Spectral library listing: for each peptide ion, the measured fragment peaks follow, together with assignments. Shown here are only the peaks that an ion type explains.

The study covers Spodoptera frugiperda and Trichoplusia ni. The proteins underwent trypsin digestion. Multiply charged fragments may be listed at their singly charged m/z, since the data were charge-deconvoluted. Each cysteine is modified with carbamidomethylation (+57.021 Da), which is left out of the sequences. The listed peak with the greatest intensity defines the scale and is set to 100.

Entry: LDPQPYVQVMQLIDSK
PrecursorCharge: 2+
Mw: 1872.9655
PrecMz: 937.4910
mz;int;ion
1420.7496;100;y12
834.4374;26;y7
234.1454;26;y2
488.2502;23;int(QPYV)
587.3180;22;int(PYVQV)
1061.5709;21;y9
229.1183;20;b2
933.5034;19;y8
1160.6370;19;y10
349.1717;18;y3
147.1127;18;y1
129.1023;15;y1-H2O
201.1230;15;a2
136.0757;15;immonium Y
360.1920;14;int(PYV)
575.3445;12;y5
341.1437;11;int(DPQ)
462.2560;10;y4
718.3582;10;int(PYVQVM)
1044.5424;10;y9-NH3
703.4033;9;y6
359.1740;8;int(QVM)
130.0862;8;y1-NH3
486.2342;8;int(PQPY)
1530.7957;7;y13-H2O
1323.6906;7;y11
686.3748;6;y6-NH3
454.2300;6;b4
326.1734;6;b3
373.1891;4;int(MQL)
216.1350;4;y2-H2O
Estimated probability: 99%

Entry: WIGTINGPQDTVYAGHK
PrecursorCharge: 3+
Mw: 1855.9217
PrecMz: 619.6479
mz;int;ion
272.1764;100;a2
136.0758;73;immonium Y
159.0916;57;immonium W
110.0717;56;immonium H
575.2931;46;y5
129.1025;44;y1-H2O
147.1129;36;y1
187.1441;30;int(TI-CO)
1115.5533;28;y10
412.2295;24;y4
890.4341;24;y8
775.4143;23;y7
215.1391;23;int(TI)
130.0864;21;y1-NH3
201.1235;21;int(TV)
341.1933;20;y3
674.3652;17;y6
283.1406;16;int(GPQ)
197.1286;15;int(TI-H2O)
207.1125;15;int(YA-CO)
226.1189;15;int(PQ)
228.1353;14;int(IN)
235.1063;14;int(YA)
300.1711;11;b2
284.1714;11;y2
195.0888;11;int(GH)
173.1284;10;int(TV-CO)
143.1179;9;int(IG-CO)
155.0816;9;int(GP)
171.1130;8;int(IG)
1172.5653;8;y11
Estimated probability: 99%